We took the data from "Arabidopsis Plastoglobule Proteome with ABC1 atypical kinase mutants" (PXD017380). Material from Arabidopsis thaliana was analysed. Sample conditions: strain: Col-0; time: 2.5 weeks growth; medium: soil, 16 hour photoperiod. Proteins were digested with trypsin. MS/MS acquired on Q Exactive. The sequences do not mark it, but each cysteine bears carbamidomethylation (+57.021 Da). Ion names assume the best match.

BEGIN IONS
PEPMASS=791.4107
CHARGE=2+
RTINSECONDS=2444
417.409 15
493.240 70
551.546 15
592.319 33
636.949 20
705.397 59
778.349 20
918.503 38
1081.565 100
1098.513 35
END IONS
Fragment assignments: y4 = 493.240 | y5 = 592.319 | y6 = 705.397 | b6 = 778.349 | y8 = 918.503 | y9 = 1081.565
Peptide candidates:
* VNTWYNVLVSMQK (near certain, 99%)
Mods: none
Mass error: +3.0 ppm
Stretches of unproven order: V1-W4, S10-K13